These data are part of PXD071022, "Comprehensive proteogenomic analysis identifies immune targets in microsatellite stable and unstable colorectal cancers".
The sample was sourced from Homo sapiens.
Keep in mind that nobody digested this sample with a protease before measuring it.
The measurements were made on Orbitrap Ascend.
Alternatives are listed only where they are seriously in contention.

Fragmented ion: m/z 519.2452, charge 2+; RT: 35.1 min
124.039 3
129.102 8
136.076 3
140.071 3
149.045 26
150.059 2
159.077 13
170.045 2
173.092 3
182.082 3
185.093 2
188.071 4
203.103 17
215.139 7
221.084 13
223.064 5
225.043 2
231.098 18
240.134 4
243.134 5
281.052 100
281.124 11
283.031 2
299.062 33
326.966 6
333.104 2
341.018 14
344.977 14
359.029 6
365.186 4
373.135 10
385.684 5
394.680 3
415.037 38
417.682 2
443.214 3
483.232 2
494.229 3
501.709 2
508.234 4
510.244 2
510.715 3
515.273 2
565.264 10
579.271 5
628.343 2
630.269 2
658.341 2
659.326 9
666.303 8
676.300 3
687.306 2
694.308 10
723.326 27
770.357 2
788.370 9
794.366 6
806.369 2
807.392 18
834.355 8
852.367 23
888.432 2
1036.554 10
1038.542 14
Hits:
1. TEIEAEKSM (99%)
Mods: none
Theoretical neutral mass: 1036.4747 Da
Error: +1.1 ppm
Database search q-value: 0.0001
Source protein: Lipopolysaccharide-responsive and beige-like anchor protein (LRBA, P50851)
Location: 1426-1434
Organism: Homo sapiens
Order not shown by the fragments: T1-E2, K7-S8
Labelled peaks: 150.059 -> y1, 203.103 -> a2, 231.098 -> b2, 365.186 -> y3, 494.229 -> y4, 510.244 -> precursor-H2O++, 565.264 -> y5, 676.300 -> y6-H2O, 694.308 -> y6, 807.392 -> y7, 888.432 -> b8
Another precursor seems to contribute: GEEGSARM[Oxidation]W (2+), giving 373.135 -> b4, 508.234 -> y3, 579.271 -> y4, 666.303 -> y5, 687.306 -> b7, 723.326 -> y6, 852.367 -> y7